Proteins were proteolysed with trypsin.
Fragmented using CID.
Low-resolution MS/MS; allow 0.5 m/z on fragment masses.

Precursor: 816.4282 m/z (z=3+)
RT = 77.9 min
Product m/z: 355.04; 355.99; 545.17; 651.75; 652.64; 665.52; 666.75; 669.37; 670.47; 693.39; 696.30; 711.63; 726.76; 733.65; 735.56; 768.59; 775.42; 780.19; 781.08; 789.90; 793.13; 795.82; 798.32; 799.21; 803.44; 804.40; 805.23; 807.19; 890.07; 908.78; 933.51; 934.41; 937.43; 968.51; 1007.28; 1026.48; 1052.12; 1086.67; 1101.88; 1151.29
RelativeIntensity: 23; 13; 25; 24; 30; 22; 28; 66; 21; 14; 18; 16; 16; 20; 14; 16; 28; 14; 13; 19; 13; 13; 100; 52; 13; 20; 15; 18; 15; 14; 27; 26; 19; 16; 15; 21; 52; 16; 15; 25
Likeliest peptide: QALYGYDPVLTEADLEPNIVVK
Match probability: 0.90
Also possible: n/a
Mods: none
Precursor error: -0.2 ppm
Matched intensity: 45%
Neutral mass: 2446.263 Da
Assigned peaks: 666.75 b12-H2O++, 669.37 y6, 670.47 y6 M+1, 696.30 b6, 798.32 y7, 799.21 y7 M+1, 890.07 b16++, 1007.28 b9, 1026.48 y9, 1052.12 b19++, 1101.88 b20++, 1151.29 b21++ or y21-H2O++